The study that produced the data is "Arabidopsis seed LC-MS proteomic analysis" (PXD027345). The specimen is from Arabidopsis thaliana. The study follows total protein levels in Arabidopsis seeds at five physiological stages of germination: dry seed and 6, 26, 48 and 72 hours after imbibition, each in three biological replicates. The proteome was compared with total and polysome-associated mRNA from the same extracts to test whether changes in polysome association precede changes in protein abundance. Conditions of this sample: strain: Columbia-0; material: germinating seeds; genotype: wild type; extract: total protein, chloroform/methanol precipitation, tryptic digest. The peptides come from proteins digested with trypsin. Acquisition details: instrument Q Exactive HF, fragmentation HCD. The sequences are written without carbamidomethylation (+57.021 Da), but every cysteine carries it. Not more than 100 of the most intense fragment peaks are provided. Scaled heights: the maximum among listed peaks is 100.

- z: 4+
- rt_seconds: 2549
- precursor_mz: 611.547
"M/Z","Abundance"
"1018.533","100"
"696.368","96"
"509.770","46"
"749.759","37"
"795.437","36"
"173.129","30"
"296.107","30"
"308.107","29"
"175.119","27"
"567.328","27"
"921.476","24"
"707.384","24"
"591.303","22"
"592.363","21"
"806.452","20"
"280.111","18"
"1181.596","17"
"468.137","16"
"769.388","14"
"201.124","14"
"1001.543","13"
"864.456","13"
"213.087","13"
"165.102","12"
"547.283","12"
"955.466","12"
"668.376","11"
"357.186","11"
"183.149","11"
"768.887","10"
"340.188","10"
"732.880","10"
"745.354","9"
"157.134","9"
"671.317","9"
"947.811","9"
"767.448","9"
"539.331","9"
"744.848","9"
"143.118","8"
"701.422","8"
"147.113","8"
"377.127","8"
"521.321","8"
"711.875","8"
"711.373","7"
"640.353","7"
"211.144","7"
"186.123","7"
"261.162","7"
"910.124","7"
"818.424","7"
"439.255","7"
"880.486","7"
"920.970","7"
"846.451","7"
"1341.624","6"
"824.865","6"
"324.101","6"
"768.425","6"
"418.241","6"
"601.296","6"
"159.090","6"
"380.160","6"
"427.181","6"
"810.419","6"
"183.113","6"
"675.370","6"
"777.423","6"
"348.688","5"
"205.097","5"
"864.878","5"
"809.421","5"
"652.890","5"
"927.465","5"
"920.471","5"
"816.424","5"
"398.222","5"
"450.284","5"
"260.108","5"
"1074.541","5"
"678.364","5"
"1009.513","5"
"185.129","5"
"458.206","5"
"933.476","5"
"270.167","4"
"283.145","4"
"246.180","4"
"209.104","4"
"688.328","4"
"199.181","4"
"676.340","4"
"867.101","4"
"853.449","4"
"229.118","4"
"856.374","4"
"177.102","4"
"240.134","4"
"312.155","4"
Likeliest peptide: ERAPIEVCFCYPDVDAAFKR [confident]
Theoretical neutral mass: 2442.1460 Da | Explained intensity: 64% | Bond coverage: 15 of 19 | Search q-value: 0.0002 | Measured neutral mass: 2442.159 Da | Stretches of unproven order: E1-A3, P4-I5, F18-K19
Peaks accounted for: y1 175.119, internal-PI-CO 183.149, internal-EV-CO 201.124, internal-PI 211.144, internal-PD 213.087, internal-EV 229.118, internal-VC 260.108, y4^2 261.162, internal-CF-CO 280.111, internal-CY-CO 296.107, internal-CF 308.107, internal-PDV 312.155, internal-CY 324.101, internal-PIE 340.188, b6^2 348.688, b3 357.186, b7^2 398.222, internal-PDVD 427.181, internal-PIEV 439.255, y3 450.284, internal-CFC 468.137, y9^2 509.770, y4 521.321, a5 539.331, b5 567.328, y10^2 591.303, y5 592.363, a6 668.376, y11^2 671.317, b6-H2O 678.364, b6 696.368, y6 707.384, y12^2 744.848, y12^2 M+1 745.354, b7-H2O 777.423, b7 795.437, y7 806.452, y13^2 824.865, y8 921.476, b8 955.466, y9 1018.533, y10 1181.596, y11 1341.624